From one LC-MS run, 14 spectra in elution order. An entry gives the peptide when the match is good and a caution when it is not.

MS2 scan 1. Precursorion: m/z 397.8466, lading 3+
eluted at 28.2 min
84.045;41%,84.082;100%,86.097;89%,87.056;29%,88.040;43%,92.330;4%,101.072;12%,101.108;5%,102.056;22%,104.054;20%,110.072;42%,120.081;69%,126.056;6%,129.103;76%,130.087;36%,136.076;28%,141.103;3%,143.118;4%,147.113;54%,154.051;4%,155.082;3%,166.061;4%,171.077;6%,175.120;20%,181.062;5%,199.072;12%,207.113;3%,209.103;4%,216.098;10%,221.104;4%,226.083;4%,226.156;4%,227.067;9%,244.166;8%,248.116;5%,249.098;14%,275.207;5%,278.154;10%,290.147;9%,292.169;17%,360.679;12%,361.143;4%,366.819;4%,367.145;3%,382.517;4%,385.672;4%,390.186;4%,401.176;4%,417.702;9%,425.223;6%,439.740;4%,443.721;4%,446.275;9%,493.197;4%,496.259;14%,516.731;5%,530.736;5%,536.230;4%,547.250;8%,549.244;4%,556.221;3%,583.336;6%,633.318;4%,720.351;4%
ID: NENNSHAFMK
Confidence: 99%
Alternatives: n/a
Peak labels:
ion	m/z
imm(K-NH3)	84.082
y1-H2O	129.103
imm(F)	120.081
y1	147.113
imm(H)	110.072
imm(E-H2O)	84.045
y1-NH3	130.087
a1	87.056
imm(E)	102.056
imm(M)	104.054
y4	496.259
y6²⁺	360.679
y2	278.154
a2	216.098
y7²⁺	417.702
b2-NH3	227.067
y3	425.223
imm(K)	101.108
y9-NH3²⁺	530.736
y6	720.351
y5	633.318
b2-H2O	226.083

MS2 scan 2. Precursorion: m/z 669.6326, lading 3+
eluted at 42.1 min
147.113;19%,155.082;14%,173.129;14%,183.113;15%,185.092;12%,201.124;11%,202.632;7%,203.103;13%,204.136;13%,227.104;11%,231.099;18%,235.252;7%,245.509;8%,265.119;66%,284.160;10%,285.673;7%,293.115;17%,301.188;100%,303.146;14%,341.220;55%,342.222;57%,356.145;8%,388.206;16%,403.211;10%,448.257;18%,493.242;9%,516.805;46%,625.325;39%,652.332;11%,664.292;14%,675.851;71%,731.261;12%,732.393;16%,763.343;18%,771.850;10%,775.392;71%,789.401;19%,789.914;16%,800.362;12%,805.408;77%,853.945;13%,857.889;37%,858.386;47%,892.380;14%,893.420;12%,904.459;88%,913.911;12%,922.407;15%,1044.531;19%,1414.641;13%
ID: YEDGNHEDGSKPTEFPGK
Confidence: 99%
Alternatives: n/a
Peak labels:
ion	m/z
y3	301.188
y7	775.392
a2	265.119
y16²⁺+i	858.386
y16²⁺	857.889
y1	147.113
y4	448.257
y14-NH3²⁺	763.343
b2	293.115
y7²⁺	388.206
y17²⁺	922.407
y2	204.136
y17-NH3²⁺	913.911
y15²⁺	800.362
y14²⁺	771.850
y3-NH3	284.160

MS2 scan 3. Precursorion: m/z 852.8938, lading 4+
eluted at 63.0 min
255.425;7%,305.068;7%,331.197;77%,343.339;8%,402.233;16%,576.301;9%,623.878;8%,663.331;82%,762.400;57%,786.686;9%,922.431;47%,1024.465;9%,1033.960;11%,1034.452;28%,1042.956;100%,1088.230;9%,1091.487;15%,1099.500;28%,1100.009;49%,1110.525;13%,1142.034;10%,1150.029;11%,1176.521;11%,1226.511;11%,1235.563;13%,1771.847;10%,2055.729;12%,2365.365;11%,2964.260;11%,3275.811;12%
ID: EVTSAHTAEETTSSNHSSLDLTSTC(+57.02)VSSSAPSK
Confidence: 90%
Alternatives: n/a
Peak labels:
ion	m/z
b20²⁺	1042.956
y7	663.331
y3	331.197
y8	762.400
b21²⁺+i	1100.009
y9	922.431
b20-NH3²⁺	1034.452
b21²⁺	1099.500
y4	402.233
y11	1110.525
b24-NH3²⁺	1235.563
b20-H2O²⁺	1033.960
b22²⁺	1150.029
y20-NH3²⁺	1024.465
y6	576.301

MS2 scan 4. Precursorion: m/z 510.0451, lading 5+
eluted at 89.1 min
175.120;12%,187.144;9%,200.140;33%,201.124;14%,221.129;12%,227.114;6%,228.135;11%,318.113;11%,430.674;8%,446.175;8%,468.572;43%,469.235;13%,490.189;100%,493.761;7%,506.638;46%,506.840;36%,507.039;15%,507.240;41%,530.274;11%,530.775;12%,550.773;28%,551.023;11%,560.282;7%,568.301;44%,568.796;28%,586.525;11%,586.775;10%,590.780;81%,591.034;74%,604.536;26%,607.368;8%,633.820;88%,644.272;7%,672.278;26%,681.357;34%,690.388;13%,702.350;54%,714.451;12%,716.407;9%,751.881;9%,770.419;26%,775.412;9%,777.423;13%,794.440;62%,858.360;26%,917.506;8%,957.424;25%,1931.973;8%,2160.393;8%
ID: WC(+57.02)ERPEWVHMDSRPFASLSR
Confidence: 90%
Alternatives: n/a
Peak labels:
ion	m/z
y11²⁺	633.820
y12²⁺	702.350
parent-NH3⁵⁺	506.638
y10²⁺	568.301
y12³⁺	468.572
parent-NH3⁵⁺+3i	507.240
parent-NH3⁵⁺+i	506.840
b6	858.360
parent-NH3⁵⁺+2i	507.039
y7	777.423
y1	175.120
y13²⁺	751.881

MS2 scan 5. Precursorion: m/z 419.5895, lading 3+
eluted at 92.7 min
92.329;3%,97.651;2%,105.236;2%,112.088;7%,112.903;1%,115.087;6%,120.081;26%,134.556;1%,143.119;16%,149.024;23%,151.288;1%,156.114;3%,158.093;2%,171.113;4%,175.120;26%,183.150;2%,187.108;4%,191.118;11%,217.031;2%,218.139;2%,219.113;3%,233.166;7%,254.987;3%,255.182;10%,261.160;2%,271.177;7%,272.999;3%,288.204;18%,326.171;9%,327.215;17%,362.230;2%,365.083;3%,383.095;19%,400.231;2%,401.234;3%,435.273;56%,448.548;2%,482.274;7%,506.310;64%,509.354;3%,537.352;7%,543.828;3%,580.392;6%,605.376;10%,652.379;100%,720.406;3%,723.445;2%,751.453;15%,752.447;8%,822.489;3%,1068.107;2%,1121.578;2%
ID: GLRPLDVAFLR
Confidence: 99%
Alternatives: n/a
Peak labels:
ion	m/z
b6	652.379
y4	506.310
y3	435.273
imm(F)	120.081
y1	175.120
y2	288.204
b3	327.215
a2	143.119
b7	751.453
internal AF-CO	191.118
y5	605.376
internal PLD	326.171
internal FL-CO	233.166
y2-NH3	271.177
internal RPLD	482.274
imm(R-NH3)	112.088
b5	537.352
b2	171.113
y9²⁺	543.828
internal AF	219.113
y6	720.406
b8	822.489
a5	509.354
y3²⁺	218.139
y1-NH3	158.093
internal FL	261.160

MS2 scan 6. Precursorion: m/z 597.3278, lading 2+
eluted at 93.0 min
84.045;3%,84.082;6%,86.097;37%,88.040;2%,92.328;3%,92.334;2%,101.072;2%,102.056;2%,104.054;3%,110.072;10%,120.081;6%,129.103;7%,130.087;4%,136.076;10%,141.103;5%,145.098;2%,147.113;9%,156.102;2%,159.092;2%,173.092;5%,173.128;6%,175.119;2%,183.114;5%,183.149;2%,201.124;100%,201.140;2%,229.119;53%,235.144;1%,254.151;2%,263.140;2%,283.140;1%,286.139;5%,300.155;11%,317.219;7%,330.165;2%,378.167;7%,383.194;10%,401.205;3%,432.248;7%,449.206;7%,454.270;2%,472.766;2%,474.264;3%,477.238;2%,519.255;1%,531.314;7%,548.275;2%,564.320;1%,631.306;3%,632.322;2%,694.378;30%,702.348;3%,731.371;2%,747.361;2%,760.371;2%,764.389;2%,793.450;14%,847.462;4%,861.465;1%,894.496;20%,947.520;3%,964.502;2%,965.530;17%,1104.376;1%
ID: SIEAAVEFISK
Confidence: 85%
Alternatives: SIEAVAEFISK (5%)
Peak labels (top candidate):
ion	m/z
b2	201.124
internal VE	229.119
imm(L/I)	86.097
y7	793.450
internal AVE	300.155
b4-H2O	383.194
y1	147.113
y1-H2O	129.103
imm(F)	120.081
imm(K-NH3)	84.082
a2	173.128
b2-H2O	183.114
y8-NH3	847.462
y1-NH3	130.087
b4	401.205
imm(E-H2O)	84.045
imm(E)	102.056
b3	330.165
internal EFIS	477.238

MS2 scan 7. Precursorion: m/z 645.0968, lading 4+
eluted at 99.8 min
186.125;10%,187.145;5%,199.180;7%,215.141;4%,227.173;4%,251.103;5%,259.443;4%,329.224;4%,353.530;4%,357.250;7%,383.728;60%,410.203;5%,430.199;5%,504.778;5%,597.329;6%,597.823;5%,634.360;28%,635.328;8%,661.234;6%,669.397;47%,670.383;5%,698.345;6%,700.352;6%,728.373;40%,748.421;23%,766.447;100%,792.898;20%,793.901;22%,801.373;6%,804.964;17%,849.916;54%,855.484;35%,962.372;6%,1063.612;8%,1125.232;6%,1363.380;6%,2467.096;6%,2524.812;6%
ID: VSFGGHLRPELFDENLPPNTPLK
Confidence: 90%
Alternatives: n/a
Peak labels:
ion	m/z
y7	766.447
y7²⁺	383.728
b15²⁺	849.916
y6	669.397
b13²⁺	728.373
b14²⁺	792.898
y3	357.250
b11²⁺	597.329
internal PPNT	410.203

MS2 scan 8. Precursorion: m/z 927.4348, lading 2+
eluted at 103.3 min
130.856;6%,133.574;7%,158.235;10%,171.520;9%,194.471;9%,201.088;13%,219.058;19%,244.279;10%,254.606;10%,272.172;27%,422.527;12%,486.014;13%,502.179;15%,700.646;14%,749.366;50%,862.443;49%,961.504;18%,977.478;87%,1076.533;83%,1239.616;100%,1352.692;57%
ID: GDEAELYVDIGAYGEPR
Confidence: 90%
Alternatives: n/a
Peak labels:
ion	m/z
y11	1239.616
y9	977.478
y10	1076.533
y12	1352.692
y7	749.366
y8	862.443
y2	272.172
b5	502.179
internal EA	201.088

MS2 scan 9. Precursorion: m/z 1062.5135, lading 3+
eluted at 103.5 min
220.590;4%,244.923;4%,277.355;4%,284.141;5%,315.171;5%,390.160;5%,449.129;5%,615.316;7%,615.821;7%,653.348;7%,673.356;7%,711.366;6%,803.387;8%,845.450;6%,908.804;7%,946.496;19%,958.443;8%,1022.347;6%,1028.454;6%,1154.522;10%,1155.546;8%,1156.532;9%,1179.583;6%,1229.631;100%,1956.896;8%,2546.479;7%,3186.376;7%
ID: SSMYSQEEVLGKEPEYVPWTATSGPSGIR
Confidence: 60%
Alternatives: n/a
Peak labels:
ion	m/z
y12	1229.631
y10	946.496
b10	1154.522
b17	1956.896
y12²⁺+i	615.821
y12²⁺	615.316
y7	673.356
y9	845.450
internal PW	284.141

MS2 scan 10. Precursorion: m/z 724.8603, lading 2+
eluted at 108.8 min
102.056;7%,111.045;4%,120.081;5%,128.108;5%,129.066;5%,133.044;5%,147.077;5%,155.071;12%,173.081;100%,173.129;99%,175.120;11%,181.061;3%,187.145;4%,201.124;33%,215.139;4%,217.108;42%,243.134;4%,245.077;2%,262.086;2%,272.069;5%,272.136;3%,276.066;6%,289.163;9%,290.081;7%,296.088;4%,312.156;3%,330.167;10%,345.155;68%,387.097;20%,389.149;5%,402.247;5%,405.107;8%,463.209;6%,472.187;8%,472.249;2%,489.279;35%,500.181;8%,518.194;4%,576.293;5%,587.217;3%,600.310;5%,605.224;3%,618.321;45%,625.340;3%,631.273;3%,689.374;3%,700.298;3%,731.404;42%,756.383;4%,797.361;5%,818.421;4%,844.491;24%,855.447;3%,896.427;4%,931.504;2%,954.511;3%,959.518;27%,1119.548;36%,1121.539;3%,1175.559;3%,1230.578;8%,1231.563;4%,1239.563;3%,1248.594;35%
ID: SIEC(+57.02)DLLESLNR
Confidence: 99%
Alternatives: n/a
Peak labels:
ion	m/z
a2	173.129
y5	618.321
y6	731.404
y9	1119.548
y4	489.279
y10	1248.594
b2	201.124
y8	959.518
y7	844.491
internal EC(+57.02)D-H2O	387.097
y1	175.120
b3	330.167
y2	289.163
b4-H2O	472.187
internal EC(+57.02)D	405.107
y10-H2O	1230.578
imm(E)	102.056
internal EC(+57.02)	290.081
internal C(+57.02)D	276.066
internal C(+57.02)DL	389.149
internal EC(+57.02)-H2O	272.069
imm(C(cam))	133.044
y5-H2O	600.310
y3	402.247
internal IE	243.134
internal IE-CO	215.139
y10-NH3	1231.563
internal IEC(+57.02)D	518.194
y2-NH3	272.136
b5-H2O	587.217
b5	605.224
b3-H2O	312.156
b6-H2O	700.298
y4-NH3	472.249
internal EC(+57.02)-CO	262.086

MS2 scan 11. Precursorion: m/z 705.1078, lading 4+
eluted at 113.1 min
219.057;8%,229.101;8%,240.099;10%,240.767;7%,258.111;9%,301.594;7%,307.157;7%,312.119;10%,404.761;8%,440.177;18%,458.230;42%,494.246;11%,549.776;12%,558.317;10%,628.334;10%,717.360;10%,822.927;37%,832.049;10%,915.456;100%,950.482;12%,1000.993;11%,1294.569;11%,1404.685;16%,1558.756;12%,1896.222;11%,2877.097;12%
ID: EAEQLVFPLEKEPSSFAPMEHVFR
Confidence: 60%
Alternatives: n/a
Peak labels:
ion	m/z
y7	915.456
y7²⁺	458.230
b4-H2O	440.177
y12	1404.685
y17²⁺	1000.993
b3-H2O	312.119
y4	558.317
internal EQ-H2O	240.099
internal EQ	258.111
internal PM	229.101

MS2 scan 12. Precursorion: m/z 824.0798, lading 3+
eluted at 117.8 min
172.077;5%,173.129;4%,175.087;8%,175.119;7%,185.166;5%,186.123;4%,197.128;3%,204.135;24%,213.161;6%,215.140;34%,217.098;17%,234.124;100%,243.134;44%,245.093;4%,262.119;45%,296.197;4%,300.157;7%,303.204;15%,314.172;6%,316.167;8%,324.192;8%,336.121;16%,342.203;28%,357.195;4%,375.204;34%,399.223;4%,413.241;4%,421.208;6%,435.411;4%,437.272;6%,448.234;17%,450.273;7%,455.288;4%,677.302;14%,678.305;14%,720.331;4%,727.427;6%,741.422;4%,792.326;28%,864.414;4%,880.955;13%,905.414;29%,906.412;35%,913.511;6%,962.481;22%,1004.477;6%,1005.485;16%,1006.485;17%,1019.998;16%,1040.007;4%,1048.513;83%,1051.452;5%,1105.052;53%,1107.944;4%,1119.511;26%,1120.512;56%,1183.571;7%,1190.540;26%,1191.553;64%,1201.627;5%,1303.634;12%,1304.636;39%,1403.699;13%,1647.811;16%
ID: NFIGDYIGMEERPELQQFVGK
Confidence: 90%
Alternatives: n/a
Peak labels:
ion	m/z
a2	234.124
y18²⁺	1048.513
y19²⁺	1105.052
b2	262.119
b3	375.204
y2	204.135
y16²⁺	962.481
y14	1647.811
internal GDY	336.121
y17²⁺	1019.998
y3	303.204
y15²⁺	880.955
y4	450.273
y18-NH3²⁺	1040.007
b3-H2O	357.195
b2-NH3	245.093
y2-H2O	186.123

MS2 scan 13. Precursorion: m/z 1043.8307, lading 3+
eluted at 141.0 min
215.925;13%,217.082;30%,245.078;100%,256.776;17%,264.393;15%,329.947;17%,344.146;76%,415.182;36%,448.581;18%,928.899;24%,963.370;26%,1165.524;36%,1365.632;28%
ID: DEVAVC(+57.02)NLASLALNMYVTPEHTYDFEK
Confidence: 60%
Alternatives: n/a
Peak labels:
ion	m/z
b2	245.078
b3	344.146
b4	415.182
y9	1165.524
a2	217.082
y11	1365.632

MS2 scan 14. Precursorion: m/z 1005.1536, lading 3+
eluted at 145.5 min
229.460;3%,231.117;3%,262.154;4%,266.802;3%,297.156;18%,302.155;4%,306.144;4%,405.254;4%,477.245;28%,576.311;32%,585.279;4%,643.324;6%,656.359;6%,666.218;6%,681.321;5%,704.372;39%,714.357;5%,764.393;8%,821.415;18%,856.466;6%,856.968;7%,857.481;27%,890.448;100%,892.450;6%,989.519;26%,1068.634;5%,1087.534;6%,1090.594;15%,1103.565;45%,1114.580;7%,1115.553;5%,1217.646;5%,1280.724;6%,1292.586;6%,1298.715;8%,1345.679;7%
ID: GFTPAQFQAALDEYEELNVWQVNTSR
Confidence: 90%
Alternatives: n/a
Peak labels:
ion	m/z
y7	890.448
y9	1103.565
y6	704.372
y5	576.311
y4	477.245
y8	989.519
internal PAQ	297.156
y11	1345.679
b11-H2O	1114.580
internal PAQFQA	643.324
b11-NH3	1115.553
b3	306.144
y2	262.154
Probably co-isolated: KEVVEAVTIVETPPMVVVGIVGYVETPR, 3+, precursor 1004.23. Ions: b6 656.359, y6 764.393, y7 821.415, b10 1068.634, y10 1090.594, b12 1298.715

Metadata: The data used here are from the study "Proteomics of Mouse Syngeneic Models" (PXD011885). The material is from Mus musculus. Recorded for this sample: strain: EL4; tumor type: T cell lymphoma; extract: membrane-enriched fraction. Enzyme used for proteolysis: trypsin. Note that the data were acquired on Q Exactive with HCD fragmentation.